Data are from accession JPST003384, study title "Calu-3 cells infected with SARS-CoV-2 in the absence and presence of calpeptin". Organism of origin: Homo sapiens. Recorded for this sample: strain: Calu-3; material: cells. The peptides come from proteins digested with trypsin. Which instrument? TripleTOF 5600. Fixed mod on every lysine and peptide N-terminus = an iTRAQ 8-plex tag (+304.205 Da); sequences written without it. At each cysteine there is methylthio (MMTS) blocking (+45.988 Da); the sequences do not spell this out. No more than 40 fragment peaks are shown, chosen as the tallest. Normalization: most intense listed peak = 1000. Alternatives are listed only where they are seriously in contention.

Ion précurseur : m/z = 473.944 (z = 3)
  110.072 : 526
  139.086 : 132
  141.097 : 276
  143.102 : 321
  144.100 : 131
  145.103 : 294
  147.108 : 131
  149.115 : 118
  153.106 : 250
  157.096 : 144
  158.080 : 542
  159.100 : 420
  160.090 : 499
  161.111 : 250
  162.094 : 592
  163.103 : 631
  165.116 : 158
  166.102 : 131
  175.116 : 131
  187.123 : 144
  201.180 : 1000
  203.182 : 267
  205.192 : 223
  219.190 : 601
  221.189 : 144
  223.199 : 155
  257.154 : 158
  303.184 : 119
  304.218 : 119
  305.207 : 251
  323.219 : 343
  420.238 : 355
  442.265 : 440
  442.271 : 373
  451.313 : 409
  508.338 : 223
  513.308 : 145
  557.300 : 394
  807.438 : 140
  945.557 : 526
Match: DHIQNGK (0.90)
Modified residues: only the fixed ones
Elemental formula: C47[13C]14H102N18[15N]2O18
Monoisotopic mass: 1418.8091 Da
Bonds covered: 4 of 6
Residues whose order the peaks leave open: I3-N5
Interpreted peaks:
110.072	Imm-H
303.184	y3-NH3^2
420.238	b1
451.313	y1
508.338	y2
557.300	b2